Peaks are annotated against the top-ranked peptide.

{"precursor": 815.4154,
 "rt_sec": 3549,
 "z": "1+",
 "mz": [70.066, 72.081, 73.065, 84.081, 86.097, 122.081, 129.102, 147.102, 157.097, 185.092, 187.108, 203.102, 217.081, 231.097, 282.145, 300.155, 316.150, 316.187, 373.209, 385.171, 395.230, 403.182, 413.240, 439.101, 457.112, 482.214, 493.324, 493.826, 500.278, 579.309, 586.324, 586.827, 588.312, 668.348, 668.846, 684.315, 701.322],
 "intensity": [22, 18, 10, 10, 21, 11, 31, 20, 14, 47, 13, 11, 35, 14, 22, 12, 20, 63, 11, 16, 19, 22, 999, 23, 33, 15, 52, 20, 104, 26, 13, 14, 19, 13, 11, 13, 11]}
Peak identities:
ion	m/z
y3 +PSL	316.19
y4 +P	413.24
b2 +SE	217.08
b3 +V	316.15
b4 +S	403.18
b7 +PPS	684.32
y4-H2O	395.23
b4-H2O	385.17
int SP-CO	157.10
int SP	185.09
int VS	187.11
int SPP	282.15
immonium P	70.07
immonium V	72.08
immonium L/I	86.10
Peptide call: SEVSPPSL
Certainty: firm
Mods: none | Chemical formula: C35H58N8O14 | Calculated monoisotopic mass: 814.4072 Da | Mass error: +1.1 ppm | Matched intensity: 74% | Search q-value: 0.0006 | Species: Homo sapiens | Neutral mass: 814.408 Da | Order not shown by the fragments: S1-E2, P6-S7

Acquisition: The sample was taken from Homo sapiens. Sample conditions: strain: HMy2.C1R transfected with HLA-B*40:02; material: B lymphoblastoid cells; extract: HLA class I-bound peptides (W6/32 immunoaffinity, acid elution). Proteolytic digestion was not part of the sample preparation. Data were collected with HCD fragmentation on Q Exactive.